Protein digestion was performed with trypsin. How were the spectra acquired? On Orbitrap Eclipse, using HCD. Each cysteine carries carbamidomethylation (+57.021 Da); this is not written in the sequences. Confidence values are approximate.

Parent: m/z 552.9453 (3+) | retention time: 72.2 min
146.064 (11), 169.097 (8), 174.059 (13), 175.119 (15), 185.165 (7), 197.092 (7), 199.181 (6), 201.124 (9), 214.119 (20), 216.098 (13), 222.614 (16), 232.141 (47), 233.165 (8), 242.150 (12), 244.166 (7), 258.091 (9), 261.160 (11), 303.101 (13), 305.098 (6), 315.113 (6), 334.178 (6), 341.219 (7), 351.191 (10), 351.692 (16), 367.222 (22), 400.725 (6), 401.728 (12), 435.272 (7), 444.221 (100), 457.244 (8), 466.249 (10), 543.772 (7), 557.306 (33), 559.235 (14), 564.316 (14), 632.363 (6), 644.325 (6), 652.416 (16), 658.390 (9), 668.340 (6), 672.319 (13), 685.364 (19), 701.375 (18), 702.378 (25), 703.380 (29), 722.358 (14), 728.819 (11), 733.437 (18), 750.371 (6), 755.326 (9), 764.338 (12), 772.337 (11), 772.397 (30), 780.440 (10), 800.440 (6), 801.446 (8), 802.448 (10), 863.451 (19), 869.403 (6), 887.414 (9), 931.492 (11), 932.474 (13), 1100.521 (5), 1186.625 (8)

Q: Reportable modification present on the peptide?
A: No.

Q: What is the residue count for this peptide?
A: Length: 15 residues.

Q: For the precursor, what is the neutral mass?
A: Neutral mass = 3 × (m/z − 1.00728) = 1655.814 Da.

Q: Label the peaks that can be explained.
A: 175.119 (y1) | 232.141 (y2) | 444.221 (y4) | 222.614 (y4(2+)) | 557.306 (y5) | 685.364 (y6) | 772.397 (y7) | 1186.625 (y11) | 722.358 (y13(2+)) | 214.119 (b2) | 1100.521 (b10) | 668.340 (y6-NH3) | 334.178 (y6-H2O(2+)) | 197.092 (b2-NH3) | 755.326 (b7-NH3) | 315.113 (int(PCG)) | 559.235 (int(PCGPF)) | 672.319 (int(PCGPFL))

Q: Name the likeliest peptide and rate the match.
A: VNPCGPFLSQLPDGR (prob. 0.99)

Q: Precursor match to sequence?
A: Error +3.1 ppm vs. calculated m/z 552.9436.

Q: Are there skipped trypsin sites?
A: None were missed.

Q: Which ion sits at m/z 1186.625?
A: It is y11 at m/z 1186.625: the last 11 residues (GPFLSQLPDGR), charge 1+.

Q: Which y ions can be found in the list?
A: y1, y2, y4, y5, y6, y7, y11 and y13.